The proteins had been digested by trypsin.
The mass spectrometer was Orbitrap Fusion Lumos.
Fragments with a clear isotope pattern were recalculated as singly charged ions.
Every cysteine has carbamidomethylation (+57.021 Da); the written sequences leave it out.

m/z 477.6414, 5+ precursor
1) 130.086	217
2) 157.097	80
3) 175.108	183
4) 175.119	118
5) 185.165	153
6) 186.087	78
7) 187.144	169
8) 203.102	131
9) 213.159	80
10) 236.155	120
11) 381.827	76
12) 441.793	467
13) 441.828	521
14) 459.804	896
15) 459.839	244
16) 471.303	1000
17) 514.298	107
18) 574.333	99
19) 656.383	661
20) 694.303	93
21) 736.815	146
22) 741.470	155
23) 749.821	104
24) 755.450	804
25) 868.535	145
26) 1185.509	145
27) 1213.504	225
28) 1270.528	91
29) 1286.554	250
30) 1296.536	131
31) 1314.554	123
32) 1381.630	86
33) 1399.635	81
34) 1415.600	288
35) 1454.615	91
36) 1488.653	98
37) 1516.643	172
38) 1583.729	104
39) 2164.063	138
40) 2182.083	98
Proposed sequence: TTPSIIAYTQDGETLVGQPAKR plus a calcium ion in place of two protons (+37.947 Da), site not determined
Match probability: 40%
Next best: none found
Assignments: 471.303 -> y4, 755.450 -> y7, 656.383 -> y6, 1415.600 -> b13, 1286.554 -> b12, 175.108 -> a2, 1516.643 -> b14, 185.165 -> internal LV-CO, 868.535 -> y8, 2164.063 -> y20-H2O, 203.102 -> b2, 236.155 -> y4++, 175.119 -> y1, 1488.653 -> a14, 2182.083 -> y20, 157.097 -> internal VG, 213.159 -> internal LV, 186.087 -> internal GQ